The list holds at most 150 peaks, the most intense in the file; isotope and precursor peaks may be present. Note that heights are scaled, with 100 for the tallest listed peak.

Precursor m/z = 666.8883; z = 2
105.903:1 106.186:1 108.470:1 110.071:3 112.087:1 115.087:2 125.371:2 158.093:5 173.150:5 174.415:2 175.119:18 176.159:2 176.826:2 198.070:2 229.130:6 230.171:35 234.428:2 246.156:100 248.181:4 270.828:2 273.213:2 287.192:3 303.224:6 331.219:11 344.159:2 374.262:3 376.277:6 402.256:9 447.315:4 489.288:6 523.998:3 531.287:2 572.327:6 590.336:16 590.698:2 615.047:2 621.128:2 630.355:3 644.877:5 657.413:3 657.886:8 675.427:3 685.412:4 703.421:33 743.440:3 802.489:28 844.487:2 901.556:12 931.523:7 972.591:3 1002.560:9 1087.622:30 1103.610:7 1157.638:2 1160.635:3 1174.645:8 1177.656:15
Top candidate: (tmt)-TASTLVVADAR, 99%
Modified residues: a TMT 6/10/11-plex tag on the N-terminus
Calculated monoisotopic mass: 1331.7612 Da
Cleavages seen: 10 of 10
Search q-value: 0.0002
Neutral mass: 1331.762 Da
Residues the ladder does not order: none
Peak assignments:
ion	m/z
imm(R-NH3)	112.087
y1-NH3	158.093
y1	175.119
y2-NH3	229.130
cleaved tag	230.171
y2	246.156
a1	303.224
b1	331.219
y3-NH3	344.159
a2	374.262
b2	402.256
b3	489.288
y5	531.287
b4-H2O	572.327
b4	590.336
y6	630.355
parent-H2O++	657.886
a5	675.427
b5-H2O	685.412
b5	703.421
y7	743.440
b6	802.489
y8	844.487
b7	901.556
y9	931.523
b8	972.591
y10	1002.560
b9	1087.622

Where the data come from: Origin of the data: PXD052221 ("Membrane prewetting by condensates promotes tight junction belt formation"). The sample comes from Canis lupus familiaris. Sample conditions: strain: MDCK-II. The protease used was trypsin. Run on Orbitrap Fusion Lumos.